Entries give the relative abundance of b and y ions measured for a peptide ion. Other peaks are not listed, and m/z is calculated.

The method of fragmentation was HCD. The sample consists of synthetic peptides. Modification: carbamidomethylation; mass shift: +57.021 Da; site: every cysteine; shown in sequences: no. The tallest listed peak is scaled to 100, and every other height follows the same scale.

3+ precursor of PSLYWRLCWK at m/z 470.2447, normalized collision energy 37
1111.5505(100) = y(7); 948.4872(96) = y(6); 762.4080(26) = y(5); 656.3370(37) = y(9)++; 612.8210(21) = y(8)++; 606.3068(16) = y(4); 556.2789(61) = y(7)++; 493.2228(27) = y(3)
474.7473(13) = y(6)++; 402.2136(8) = b(6)++; 333.1921(46) = y(2); 298.1761(11) = b(3); 185.0921(52) = b(2); 147.1128(71) = y(1)

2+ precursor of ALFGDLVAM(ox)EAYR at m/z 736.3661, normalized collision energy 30
1287.6038(23) = y(11); 1140.5354(47) = y(10); 1083.5139(16) = y(9); 968.4870(24) = y(8); 855.4029(64) = y(7); 756.3345(100) = y(6); 716.3978(3) = b(7); 685.2974(21) = y(5)
644.3055(8) = y(11)++; 617.3293(11) = b(6); 538.2620(11) = y(4); 504.2453(16) = b(5); 484.7471(2) = y(8)++; 409.2194(11) = y(3); 389.2183(5) = b(4); 338.1823(12) = y(2)
332.1969(8) = b(3); 185.1284(47) = b(2); 175.1190(7) = y(1)

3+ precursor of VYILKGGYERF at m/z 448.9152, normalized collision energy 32
969.5153(23) = y(8); 856.4312(46) = y(7); 728.3362(100) = y(6); 671.3148(11) = y(5); 623.3350(11) = y(10)++; 614.2933(3) = y(4); 541.8033(9) = y(9)++; 485.2613(16) = y(8)++
451.2299(3) = y(3); 428.7192(42) = y(7)++; 322.1874(6) = y(2); 263.1390(8) = b(2); 166.0863(2) = y(1)

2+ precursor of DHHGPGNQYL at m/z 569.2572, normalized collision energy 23
1006.4126(4) = b(9); 885.4213(4) = y(8); 843.3492(32) = b(8); 748.3624(5) = y(7); 715.2906(7) = b(7); 691.3409(4) = y(6); 601.2477(2) = b(6); 511.7438(4) = y(9)++
503.7099(100) = b(9)++; 447.1735(4) = b(4); 423.2238(3) = y(3); 422.1783(72) = b(8)++; 390.1520(5) = b(3); 358.1490(2) = b(7)++; 295.1652(23) = y(2); 253.0931(5) = b(2)
132.1019(3) = y(1)

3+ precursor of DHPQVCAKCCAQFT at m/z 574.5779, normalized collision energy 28
936.4356(4) = b(8); 808.3406(26) = b(7); 801.8342(17) = b(13)++; 737.3035(13) = b(6); 728.2999(63) = b(12)++; 664.2706(43) = b(11)++; 628.7521(28) = b(10)++; 577.2729(30) = b(5)
548.7368(6) = b(9)++; 478.2045(12) = b(4); 395.1925(2) = y(3); 369.1554(2) = b(6)++; 350.1459(2) = b(3); 267.1339(70) = y(2); 253.0931(96) = b(2); 120.0655(100) = y(1)

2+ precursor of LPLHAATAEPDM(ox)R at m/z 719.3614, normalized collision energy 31
1227.5786(18) = y(11); 1116.5684(44) = b(11); 1114.4946(30) = y(10); 977.4357(95) = y(9); 906.3986(86) = y(8); 904.4887(40) = b(9); 835.3615(47) = y(7); 775.4461(15) = b(8)
734.3138(29) = y(6); 704.4090(13) = b(7); 662.8193(77) = y(12)++; 614.2930(26) = y(11)++; 603.3613(27) = b(6); 557.7509(99) = y(10)++; 534.2341(47) = y(4); 532.3242(49) = b(5)
461.2871(52) = b(4); 324.2282(15) = b(3); 322.1544(100) = y(2); 211.1441(39) = b(2); 175.1190(15) = y(1)

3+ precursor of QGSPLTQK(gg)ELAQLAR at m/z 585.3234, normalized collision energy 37
1384.7906(2) = y(11); 1271.7067(7) = y(10); 1170.6589(7) = y(9); 1042.6003(23) = y(8); 800.4625(70) = y(7); 741.4254(4) = y(12)++; 671.4199(82) = y(6); 636.3569(3) = y(10)++
584.3038(2) = b(6); 558.3358(100) = y(5); 521.8038(4) = y(8)++; 487.2987(45) = y(4); 370.1721(1) = b(4); 359.2401(26) = y(3); 273.1194(9) = b(3); 246.1561(18) = y(2)
186.0873(13) = b(2); 175.1190(26) = y(1)